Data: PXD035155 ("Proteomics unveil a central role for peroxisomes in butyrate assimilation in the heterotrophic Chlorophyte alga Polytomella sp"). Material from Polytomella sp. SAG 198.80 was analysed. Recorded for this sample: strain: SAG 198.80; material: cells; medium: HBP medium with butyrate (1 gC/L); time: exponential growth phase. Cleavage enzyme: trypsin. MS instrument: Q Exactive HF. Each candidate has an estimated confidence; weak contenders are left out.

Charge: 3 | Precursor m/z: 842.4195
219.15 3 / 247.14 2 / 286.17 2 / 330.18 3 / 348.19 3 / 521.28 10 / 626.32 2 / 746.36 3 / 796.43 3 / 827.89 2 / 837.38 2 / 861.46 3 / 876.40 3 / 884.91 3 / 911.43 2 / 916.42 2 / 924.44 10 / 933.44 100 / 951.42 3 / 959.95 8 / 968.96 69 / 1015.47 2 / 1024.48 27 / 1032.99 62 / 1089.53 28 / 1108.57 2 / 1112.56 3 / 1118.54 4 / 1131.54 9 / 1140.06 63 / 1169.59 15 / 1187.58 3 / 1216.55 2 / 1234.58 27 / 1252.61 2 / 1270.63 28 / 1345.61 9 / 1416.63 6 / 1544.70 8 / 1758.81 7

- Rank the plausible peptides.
  - FVTLQAPNYTRPSVNSNDQAFR (confidence 0.99)

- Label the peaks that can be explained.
  219.15 [a2+]; 247.14 [b2+]; 330.18 [b3-H2O+]; 348.19 [b3+]; 521.28 [y4+]; 746.36 [y13++]; 827.89 [y14++]; 837.38 [y7+]; 876.40 [y15-NH3++]; 884.91 [y15++]; 924.44 [y16-H2O++]; 933.44 [y16++]; 951.42 [y8+]; 968.96 [y17++]; 1024.48 [y18-NH3++]; 1032.99 [y18++]; 1089.53 [y19++]; 1118.54 [b10-NH3+]; 1131.54 [y20-NH3++]; 1140.06 [y20++]; 1216.55 [y11-H2O+]; 1234.58 [y11+]

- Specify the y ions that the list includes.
  y4, y7, y8, y11, y13, y14, y15, y16, y17, y18, y19 and y20.